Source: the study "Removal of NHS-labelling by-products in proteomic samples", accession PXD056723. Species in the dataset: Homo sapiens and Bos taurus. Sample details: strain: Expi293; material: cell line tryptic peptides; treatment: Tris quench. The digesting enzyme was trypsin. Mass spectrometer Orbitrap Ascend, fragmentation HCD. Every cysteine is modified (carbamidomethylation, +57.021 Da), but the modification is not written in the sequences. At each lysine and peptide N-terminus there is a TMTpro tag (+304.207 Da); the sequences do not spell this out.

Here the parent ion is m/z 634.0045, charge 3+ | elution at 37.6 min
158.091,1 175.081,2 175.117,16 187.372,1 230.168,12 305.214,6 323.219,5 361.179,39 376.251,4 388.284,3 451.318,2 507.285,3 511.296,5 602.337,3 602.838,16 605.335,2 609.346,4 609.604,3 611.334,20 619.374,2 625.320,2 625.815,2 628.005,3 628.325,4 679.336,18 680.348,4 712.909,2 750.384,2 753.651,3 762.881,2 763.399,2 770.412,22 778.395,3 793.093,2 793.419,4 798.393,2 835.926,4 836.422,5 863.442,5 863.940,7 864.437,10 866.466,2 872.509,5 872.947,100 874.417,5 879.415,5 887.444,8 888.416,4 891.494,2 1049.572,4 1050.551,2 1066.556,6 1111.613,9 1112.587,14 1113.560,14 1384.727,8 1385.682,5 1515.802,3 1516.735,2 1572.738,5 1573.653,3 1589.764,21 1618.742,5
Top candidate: AMGDAEIKDGER
Probability: 0.99
Lower-ranked matches: none
Calculated mass: 1899.0017 Da; Error: -5.3 ppm; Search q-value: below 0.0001; Measured neutral mass: 1898.992 Da; Residues the ladder does not order: G3-D4, I7-K8, G10-E11
What each peak is: y3 at 361.179; b9^2 at 770.412; y8^2 at 611.334; b4 at 679.336; y1 at 175.117; b11^2 13C2 at 864.437; b11^2 13C at 863.940; whole tag at 305.214; b6 at 879.415; b11^2 at 863.442; y6^2 at 511.296; p-NH3^3 at 628.325; b1 at 376.251; b2 at 507.285; y8-H2O^2 at 602.337; p-H2O^3 at 628.005; y11^2 at 762.881; b8^2 at 712.909; y5-NH3 at 891.494; b5 at 750.384; y1-NH3 at 158.091